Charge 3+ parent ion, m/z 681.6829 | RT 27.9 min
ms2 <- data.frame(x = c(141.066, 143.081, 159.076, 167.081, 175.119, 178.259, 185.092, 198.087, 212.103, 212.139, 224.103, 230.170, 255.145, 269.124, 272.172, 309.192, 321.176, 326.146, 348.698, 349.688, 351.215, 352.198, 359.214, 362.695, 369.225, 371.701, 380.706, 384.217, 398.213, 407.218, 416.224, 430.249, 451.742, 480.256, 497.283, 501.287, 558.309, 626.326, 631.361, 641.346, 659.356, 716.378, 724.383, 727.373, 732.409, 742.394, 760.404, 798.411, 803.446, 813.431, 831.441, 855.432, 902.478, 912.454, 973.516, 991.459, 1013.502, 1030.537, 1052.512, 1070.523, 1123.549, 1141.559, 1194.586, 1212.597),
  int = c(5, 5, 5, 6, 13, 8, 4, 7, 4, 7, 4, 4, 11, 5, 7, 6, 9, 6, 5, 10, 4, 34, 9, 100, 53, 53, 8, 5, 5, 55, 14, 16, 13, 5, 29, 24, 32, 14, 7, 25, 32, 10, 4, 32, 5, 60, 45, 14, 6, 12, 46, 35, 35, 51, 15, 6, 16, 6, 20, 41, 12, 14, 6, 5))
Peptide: [TMT6plex]-EAAGTTAAAGTGGATEQPPR
Confidence: secure
PTMs: a TMT 6/10/11-plex tag on the N-terminus; Monoisotopic mass: 2042.0232 Da; Matched intensity: 70%; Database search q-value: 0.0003; Observed mass: 2042.027 Da; Order taken from the database: none
Annotated peaks: 141.066 internal-GT-H2O; 143.081 internal-AA; 159.076 internal-GT; 175.119 y(1); 230.170 intact tag; 255.145 y(2)-NH3; 272.172 y(2); 351.215 y(3)-H2O; 352.198 y(3)-NH3; 359.214 b(1); 369.225 y(3); 430.249 b(2); 480.256 y(4)-NH3; 497.283 y(4); 501.287 b(3); 558.309 b(4); 626.326 y(5); 631.361 a(5); 641.346 b(5)-H2O; 659.356 b(5); 727.373 y(6); 732.409 a(6); 742.394 b(6)-H2O; 760.404 b(6); 798.411 y(7); 803.446 a(7); 813.431 b(7)-H2O; 831.441 b(7); 855.432 y(8); 902.478 b(8); 912.454 y(9); 973.516 b(9); 1013.502 y(10); 1030.537 b(10); 1052.512 y(11)-H2O; 1070.523 y(11); 1123.549 y(12)-H2O; 1141.559 y(12); 1194.586 y(13)-H2O; 1212.597 y(13)

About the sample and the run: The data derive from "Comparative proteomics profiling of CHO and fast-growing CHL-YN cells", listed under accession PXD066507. The sample comes from Cricetulus griseus. RIPA lysis, DTT/iodoacetamide, SP3 cleanup, on-bead trypsin digestion, TMT10plex labelling, pooling, basic reversed-phase fractionation into 24 fractions; nanoLC C18 90 min gradient, Orbitrap Fusion Lumos, data-dependent top-15 HCD MS2. The sample: tmt channels: CHO-K1-IgG cells, CHL-YN-IgG cells, lung tissue (triplicates); fraction: 23. The protease used was trypsin. Instrument = Orbitrap Fusion Lumos; fragmentation = HCD.